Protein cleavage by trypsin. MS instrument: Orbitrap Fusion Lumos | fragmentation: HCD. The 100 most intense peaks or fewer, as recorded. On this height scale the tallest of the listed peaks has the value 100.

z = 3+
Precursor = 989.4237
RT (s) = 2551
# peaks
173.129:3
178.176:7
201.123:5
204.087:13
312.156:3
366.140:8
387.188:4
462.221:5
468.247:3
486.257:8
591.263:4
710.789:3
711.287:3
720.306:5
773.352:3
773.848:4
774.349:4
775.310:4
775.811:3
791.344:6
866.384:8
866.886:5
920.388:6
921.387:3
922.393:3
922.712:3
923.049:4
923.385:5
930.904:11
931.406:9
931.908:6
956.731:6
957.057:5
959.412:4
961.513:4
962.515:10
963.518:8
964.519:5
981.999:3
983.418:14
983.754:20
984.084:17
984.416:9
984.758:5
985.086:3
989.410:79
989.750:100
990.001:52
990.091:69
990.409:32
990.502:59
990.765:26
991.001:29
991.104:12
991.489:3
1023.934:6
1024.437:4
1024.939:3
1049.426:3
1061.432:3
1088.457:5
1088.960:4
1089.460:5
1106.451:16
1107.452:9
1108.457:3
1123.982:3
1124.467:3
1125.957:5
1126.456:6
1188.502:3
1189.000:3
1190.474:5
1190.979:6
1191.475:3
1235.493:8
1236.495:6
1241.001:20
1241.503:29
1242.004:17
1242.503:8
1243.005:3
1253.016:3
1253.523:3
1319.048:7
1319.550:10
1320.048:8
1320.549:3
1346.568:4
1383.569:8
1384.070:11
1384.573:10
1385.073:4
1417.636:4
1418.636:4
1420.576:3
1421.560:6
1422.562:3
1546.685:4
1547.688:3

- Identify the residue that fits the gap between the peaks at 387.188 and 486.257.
  Observed 99.069, residue mass 99.068, matched to valine (V).

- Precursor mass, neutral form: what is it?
  In daltons, 2965.249, from (m/z − 1.00728) × 3.

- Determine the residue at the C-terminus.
  Residue: lysine (K).

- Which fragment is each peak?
  y_4 462.22, y_5 +E 591.26, y_6 +E 720.31, y_7 +A 791.34, y_8 +E 920.39, y_9 +E 1049.43, y_10 +G 1106.45, y_11 +E 1235.49, y_13 +GQ 1420.58, y_13++ 710.79, y_14++ +Q[+0.9840] 775.31, y_19++ 1061.43, y_20++ +E 1125.96, y_21++ +E 1190.47, y_22++ +T 1241.00, y_24++ +GV 1319.05, y_25++ +E 1383.57, y_25+++ 922.71, b_2 +VT 201.12, b_4 +EG 387.19, b_5 +V 486.26, b_13 1417.64, b_14 +Q[+0.9840] 1546.69, b_14++ 773.85, b_16++ +GQ 866.38, b_17++ +E 930.90, b_18++ +G 959.41, b_19++ +E 1023.93, b_20++ +E 1088.46, b_21++ +A 1123.98, b_22++ +E 1188.50, b_23++ +E 1253.02, b_3-H2O 312.16, b_5-H2O 468.25, a_2 173.13, parent-H2O+++ 983.42, y_13++ isotope 711.29, b_14++ isotope 774.35, y_14++ isotope 775.81, b_16++ isotope 866.89, y_8 isotope 921.39, y_8 2nd isotope 922.39, y_25+++ isotope 923.05, y_25+++ 2nd isotope 923.39, b_17++ isotope 931.41, b_17++ 2nd isotope 931.91, parent-H2O+++ isotope 983.75, parent-H2O+++ 2nd isotope 984.08, parent-H2O+++ 3rd isotope 984.42, b_19++ isotope 1024.44, b_19++ 2nd isotope 1024.94, b_20++ isotope 1088.96, b_20++ 2nd isotope 1089.46, y_10 isotope 1107.45, y_10 2nd isotope 1108.46, y_20++ isotope 1126.46, b_22++ isotope 1189.00, y_21++ isotope 1190.98, y_21++ 2nd isotope 1191.48, y_11 isotope 1236.50, y_22++ isotope 1241.50, y_22++ 2nd isotope 1242.00, y_22++ 3rd isotope 1242.50, b_23++ isotope 1253.52, y_24++ isotope 1319.55, y_24++ 2nd isotope 1320.05, y_24++ 3rd isotope 1320.55, y_25++ isotope 1384.07, y_25++ 2nd isotope 1384.57, y_25++ 3rd isotope 1385.07, b_13 isotope 1418.64, b_14 isotope 1547.69

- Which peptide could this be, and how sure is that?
  VTEGVTEEEDKEAQ[+0.9840]GQEGEEAEEGEEK 90%